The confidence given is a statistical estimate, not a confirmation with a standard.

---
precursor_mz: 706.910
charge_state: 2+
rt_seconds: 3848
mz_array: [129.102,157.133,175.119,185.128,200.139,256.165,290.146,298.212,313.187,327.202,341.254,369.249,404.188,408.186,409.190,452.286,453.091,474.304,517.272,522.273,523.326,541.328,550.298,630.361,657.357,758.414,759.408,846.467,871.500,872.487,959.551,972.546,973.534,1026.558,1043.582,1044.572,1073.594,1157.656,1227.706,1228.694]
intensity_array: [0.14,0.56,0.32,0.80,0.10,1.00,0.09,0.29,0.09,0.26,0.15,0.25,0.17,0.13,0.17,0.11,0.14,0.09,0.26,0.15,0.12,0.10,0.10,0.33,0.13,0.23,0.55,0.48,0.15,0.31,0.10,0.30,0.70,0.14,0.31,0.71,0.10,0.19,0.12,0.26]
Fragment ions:
175.119	y1
290.146	y2
404.188	y3
517.272	y4
630.361	y5
759.408	y6
872.487	y7
973.534	y8
1044.572	y9
1157.656	y10
1228.694	y11
185.128	b2
256.165	b3
369.249	b4
541.328	b6
1026.558	y9-H2O
523.326	b6-H2O
157.133	a2
341.254	a4
298.212	internal IAL
Top hit: AIALATLQ(+0.98)IINDR - 0.99
Elemental formula: C62H109N17O20
Monoisotopic mass: 1411.8035 Da
Protein: Exostosin-2 (EXT2, Q93063)
Residues: 405-417
Neutral mass: 1411.805 Da

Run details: Biological source: Homo sapiens. The digesting enzyme was trypsin. For these spectra the fragmentation method was HCD.